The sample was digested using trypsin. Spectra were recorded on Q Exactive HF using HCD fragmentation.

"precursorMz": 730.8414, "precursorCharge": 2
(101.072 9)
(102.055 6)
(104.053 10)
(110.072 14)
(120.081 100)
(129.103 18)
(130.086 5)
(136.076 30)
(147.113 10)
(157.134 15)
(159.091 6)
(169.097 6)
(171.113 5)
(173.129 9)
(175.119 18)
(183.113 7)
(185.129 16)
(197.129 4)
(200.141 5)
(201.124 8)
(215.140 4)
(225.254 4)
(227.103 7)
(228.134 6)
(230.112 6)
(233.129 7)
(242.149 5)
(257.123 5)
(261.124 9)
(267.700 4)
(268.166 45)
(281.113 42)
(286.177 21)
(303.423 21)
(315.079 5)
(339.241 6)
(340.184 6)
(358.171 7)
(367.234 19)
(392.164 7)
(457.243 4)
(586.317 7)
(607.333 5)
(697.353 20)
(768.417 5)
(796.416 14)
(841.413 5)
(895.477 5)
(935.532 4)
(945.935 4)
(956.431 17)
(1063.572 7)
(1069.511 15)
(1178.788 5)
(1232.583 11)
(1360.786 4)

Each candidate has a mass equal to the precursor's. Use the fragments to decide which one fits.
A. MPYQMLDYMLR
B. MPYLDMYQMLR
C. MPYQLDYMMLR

Choice B, MPYLDMYQMLR. A count of matched b and y ions gives 4 for A, 6 for B and 4 for C.

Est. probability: 99%
Peaks accounted for: 101.07 [imm. Q], 104.05 [imm. M], 136.08 [imm. Y], 175.12 [y1], 392.16 [b3], 841.41 [y6], 956.43 [y7], 1069.51 [y8], 1232.58 [y9]